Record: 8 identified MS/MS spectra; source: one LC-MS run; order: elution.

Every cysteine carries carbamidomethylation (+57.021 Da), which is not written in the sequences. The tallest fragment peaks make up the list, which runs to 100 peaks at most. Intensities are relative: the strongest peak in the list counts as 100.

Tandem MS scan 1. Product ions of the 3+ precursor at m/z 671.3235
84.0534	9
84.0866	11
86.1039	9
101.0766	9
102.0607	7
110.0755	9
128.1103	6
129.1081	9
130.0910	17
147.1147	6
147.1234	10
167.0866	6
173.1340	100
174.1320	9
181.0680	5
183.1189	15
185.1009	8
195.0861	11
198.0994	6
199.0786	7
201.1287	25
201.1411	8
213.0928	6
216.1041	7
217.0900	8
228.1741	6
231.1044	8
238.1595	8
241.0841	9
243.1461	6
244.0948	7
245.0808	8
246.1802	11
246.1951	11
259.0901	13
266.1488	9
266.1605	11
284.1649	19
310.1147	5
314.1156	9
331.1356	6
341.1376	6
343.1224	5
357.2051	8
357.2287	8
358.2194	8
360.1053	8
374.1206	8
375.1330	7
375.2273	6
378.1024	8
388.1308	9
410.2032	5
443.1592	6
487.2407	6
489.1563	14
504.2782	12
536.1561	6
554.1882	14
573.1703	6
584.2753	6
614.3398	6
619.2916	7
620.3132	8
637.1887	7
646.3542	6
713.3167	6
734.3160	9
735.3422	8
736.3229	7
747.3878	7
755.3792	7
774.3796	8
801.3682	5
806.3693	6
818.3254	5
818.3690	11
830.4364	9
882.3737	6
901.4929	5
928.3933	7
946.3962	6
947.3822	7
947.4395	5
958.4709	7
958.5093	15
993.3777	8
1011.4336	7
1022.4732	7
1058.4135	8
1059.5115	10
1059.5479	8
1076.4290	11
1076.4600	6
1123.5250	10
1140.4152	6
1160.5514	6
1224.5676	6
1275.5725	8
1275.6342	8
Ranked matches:
- VTTVGSQDTTGAM[Oxidation]TRDEVK 90%
Matched intensity: 10%
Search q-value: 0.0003
Protein: Aconitate hydratase B (acnB, P56418)
Protein's organism: Helicobacter pylori
Explained peaks:
y1	147.1147
y2	246.1802
b3-H2O	284.1649
y3	375.2273
y5	646.3542
y6	747.3878
y15 2+	806.3693
y7-CH4SO	830.4364
y9	1022.4732
y10	1123.5250
y11	1224.5676

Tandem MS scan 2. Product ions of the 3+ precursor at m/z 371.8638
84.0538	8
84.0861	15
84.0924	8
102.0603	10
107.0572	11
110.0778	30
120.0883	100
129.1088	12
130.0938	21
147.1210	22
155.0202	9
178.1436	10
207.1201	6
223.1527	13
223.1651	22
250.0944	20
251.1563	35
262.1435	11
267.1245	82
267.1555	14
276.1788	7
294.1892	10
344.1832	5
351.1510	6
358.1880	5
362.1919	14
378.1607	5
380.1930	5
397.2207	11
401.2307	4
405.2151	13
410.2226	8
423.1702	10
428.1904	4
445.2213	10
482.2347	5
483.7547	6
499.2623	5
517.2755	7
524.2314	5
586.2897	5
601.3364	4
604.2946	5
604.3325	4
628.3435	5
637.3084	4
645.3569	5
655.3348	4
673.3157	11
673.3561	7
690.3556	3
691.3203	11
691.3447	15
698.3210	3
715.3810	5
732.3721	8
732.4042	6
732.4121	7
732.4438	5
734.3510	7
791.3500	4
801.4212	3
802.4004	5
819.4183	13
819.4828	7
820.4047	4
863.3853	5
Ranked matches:
- FFSSNRLDK 90%
Matched intensity: 9%
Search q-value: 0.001
Protein: Plasminogen-binding protein PgbB (pgbB, O25534)
Protein's organism: Helicobacter pylori
Explained peaks:
y2	262.1435
y6-NH3 2+	358.1880
y7 2+	410.2226
y8 2+	483.7547
y5-NH3	628.3435
y5	645.3569
y6-NH3	715.3810
y6	732.4042
y7-H2O	801.4212
y7-NH3	802.4004
y7	819.4183

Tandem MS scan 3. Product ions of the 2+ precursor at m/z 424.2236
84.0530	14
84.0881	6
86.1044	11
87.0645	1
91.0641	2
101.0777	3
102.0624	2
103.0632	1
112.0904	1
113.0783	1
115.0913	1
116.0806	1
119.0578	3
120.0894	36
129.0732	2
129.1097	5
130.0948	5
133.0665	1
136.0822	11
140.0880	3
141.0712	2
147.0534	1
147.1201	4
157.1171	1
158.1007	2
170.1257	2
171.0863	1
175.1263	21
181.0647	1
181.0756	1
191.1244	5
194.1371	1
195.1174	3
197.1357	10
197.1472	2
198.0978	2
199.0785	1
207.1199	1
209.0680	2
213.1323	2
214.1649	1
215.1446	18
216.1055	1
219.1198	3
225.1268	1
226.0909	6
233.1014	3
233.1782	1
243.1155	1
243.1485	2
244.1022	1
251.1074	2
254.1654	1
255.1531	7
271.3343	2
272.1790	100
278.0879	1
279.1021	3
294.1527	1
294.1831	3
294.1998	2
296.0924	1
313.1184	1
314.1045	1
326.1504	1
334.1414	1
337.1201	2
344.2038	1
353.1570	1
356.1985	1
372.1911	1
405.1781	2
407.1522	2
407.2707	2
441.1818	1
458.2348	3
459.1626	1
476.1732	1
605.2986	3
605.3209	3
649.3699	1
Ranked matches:
- ELFADPR 85%
- another sequence or form 15%
Matched intensity: 3%
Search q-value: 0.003
Explained peaks:
b2-H2O	225.1268
y5-H2O 2+	294.1527
b3-H2O	372.1911
y4	458.2348
y5	605.2986

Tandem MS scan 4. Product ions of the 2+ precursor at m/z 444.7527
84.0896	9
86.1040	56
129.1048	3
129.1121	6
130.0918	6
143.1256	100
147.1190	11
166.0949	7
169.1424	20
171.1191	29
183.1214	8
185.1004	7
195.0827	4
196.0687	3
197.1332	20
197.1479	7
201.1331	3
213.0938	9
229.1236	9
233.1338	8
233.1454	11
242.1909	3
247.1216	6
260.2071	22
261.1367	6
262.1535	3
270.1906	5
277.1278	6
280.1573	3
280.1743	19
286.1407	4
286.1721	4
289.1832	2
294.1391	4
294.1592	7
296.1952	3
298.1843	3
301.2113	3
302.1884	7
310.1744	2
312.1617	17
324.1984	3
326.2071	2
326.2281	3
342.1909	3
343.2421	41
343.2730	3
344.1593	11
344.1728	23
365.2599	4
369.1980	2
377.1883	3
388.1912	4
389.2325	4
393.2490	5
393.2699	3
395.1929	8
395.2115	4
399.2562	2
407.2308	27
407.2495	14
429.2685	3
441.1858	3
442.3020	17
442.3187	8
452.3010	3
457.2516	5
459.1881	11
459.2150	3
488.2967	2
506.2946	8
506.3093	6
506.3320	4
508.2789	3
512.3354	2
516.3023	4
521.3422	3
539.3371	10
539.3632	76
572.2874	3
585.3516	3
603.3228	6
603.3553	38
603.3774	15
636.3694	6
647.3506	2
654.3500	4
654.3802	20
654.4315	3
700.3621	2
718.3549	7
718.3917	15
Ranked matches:
- GLDPVM[Oxidation]LK 90%
Matched intensity: 14%
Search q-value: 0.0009
Protein: Sensor histidine kinase CheAY (cheAY, O25153)
Protein's organism: Helicobacter pylori
Explained peaks:
b3	286.1407
y3	407.2308
y4-CH4SO	442.3020
y4	506.2946
y5	603.3553
y6-CH4SO	654.3802
y6-H2O	700.3621
y6	718.3917

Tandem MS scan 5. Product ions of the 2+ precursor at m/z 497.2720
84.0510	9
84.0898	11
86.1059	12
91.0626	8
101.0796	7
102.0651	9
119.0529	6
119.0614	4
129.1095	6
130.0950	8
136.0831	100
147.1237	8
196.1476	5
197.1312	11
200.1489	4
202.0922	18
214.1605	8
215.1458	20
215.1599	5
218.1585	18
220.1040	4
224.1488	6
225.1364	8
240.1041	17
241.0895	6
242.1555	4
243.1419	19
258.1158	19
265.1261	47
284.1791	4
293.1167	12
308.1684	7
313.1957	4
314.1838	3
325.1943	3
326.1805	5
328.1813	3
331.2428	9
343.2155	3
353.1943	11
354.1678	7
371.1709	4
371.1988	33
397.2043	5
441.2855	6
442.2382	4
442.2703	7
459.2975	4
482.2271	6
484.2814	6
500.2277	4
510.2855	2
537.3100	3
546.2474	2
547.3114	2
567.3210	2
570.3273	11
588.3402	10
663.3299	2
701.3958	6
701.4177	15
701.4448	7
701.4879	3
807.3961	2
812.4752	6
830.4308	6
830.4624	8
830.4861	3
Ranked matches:
- YELEQIAK 90%
Matched intensity: 13%
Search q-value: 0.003
Protein: Homoserine dehydrogenase (hom, Q9ZL20)
Protein's organism: Helicobacter pylori
Explained peaks:
b2	293.1167
y3	331.2428
y4-H2O	441.2855
y4-NH3	442.2703
y4	459.2975
y5-H2O	570.3273
y5	588.3402
y6	701.4177
y7	830.4624

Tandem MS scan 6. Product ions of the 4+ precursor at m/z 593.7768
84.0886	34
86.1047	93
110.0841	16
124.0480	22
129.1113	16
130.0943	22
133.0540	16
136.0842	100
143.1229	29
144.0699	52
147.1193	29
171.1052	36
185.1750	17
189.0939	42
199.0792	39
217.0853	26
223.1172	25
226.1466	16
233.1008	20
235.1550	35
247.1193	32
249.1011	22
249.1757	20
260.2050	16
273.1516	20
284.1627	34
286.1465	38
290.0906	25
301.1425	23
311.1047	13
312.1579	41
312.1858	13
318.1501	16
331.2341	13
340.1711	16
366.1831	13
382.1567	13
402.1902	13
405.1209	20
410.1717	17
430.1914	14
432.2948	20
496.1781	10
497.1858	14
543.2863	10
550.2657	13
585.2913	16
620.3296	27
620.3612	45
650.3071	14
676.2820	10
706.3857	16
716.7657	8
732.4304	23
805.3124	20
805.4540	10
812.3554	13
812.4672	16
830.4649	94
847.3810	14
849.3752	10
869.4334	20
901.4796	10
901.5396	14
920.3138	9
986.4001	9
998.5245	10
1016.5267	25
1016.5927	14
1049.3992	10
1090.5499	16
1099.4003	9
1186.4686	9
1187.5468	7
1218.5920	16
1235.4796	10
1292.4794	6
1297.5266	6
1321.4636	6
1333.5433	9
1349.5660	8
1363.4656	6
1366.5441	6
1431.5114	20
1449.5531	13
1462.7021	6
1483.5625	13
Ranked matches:
- DTIVYSACEDKNDEHYTALK 90%
Matched intensity: 6%
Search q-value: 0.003
Explained peaks:
b2	217.0853
b3-H2O	312.1579
y3	331.2341
y14 2+	847.3810
y10	1218.5920
y12	1462.7021

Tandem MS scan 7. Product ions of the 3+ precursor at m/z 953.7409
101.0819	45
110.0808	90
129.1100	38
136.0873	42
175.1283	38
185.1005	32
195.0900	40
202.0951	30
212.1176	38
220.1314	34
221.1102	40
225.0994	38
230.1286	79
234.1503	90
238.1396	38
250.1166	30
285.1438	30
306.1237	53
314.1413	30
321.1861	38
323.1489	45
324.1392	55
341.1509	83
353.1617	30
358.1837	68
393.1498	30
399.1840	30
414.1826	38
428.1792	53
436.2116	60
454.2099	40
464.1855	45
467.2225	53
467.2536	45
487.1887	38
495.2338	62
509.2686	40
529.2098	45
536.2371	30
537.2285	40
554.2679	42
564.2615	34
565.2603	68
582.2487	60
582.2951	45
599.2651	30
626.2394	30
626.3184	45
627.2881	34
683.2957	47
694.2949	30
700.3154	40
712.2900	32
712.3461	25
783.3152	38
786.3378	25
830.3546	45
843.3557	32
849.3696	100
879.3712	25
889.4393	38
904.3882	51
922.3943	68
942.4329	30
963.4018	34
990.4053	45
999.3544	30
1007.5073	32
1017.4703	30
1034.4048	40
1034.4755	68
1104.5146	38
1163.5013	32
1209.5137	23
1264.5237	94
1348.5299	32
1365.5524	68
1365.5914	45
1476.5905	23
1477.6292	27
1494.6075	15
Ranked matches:
- TQQHSPQDLSNEETTEANHFEDSSK 90%
Matched intensity: 28%
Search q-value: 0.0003
Explained peaks:
b3-NH3	341.1509
y4	436.2116
b4	495.2338
b5-H2O	564.2615
y10 2+	582.2487
b12 2+	683.2957
y6-H2O	694.2949
y7	849.3696
b8-H2O	904.3882
b8	922.3943
y8	963.4018
b9-H2O	1017.4703
b10-H2O	1104.5146
y10	1163.5013
y11	1264.5237
b24-NH3 2+	1348.5299
b12	1365.5914
y13-H2O	1476.5905
b13-NH3	1477.6292
y13	1494.6075

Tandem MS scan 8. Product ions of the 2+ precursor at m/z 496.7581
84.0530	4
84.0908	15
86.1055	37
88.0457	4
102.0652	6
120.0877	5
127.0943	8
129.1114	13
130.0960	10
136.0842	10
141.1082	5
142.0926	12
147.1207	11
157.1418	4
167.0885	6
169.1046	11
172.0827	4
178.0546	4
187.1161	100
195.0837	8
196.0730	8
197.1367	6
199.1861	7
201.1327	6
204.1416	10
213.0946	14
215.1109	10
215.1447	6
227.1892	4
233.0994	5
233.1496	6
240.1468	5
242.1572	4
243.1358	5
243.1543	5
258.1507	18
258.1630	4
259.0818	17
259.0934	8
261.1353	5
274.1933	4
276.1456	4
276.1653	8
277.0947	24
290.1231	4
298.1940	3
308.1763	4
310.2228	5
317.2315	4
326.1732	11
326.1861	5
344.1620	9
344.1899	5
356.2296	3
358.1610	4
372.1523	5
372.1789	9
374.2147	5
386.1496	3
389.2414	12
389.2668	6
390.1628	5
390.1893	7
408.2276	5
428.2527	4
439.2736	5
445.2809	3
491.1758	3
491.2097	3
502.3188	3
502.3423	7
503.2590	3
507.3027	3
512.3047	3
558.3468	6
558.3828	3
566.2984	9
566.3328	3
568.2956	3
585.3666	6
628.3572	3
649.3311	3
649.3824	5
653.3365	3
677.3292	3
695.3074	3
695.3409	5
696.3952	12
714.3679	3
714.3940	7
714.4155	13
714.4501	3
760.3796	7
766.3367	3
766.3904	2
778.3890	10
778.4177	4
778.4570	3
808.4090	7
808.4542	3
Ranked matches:
- DVEM[Oxidation]ILEK 85%
- another sequence or form 15%
Matched intensity: 5%
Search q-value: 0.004
Protein: Beta-ketoacyl-[acyl-carrier-protein] synthase III (fabH, O24994)
Protein's organism: Helicobacter pylori
Explained peaks:
y4-NH3 2+	243.1543
y3	389.2414
b4	491.1758
y4	502.3188
y6-H2O	760.3796
y6	778.3890

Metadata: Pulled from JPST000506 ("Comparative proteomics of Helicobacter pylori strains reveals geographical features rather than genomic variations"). Experimental condition: organism: Helicobacter pylori. The peptides result from digestion with trypsin.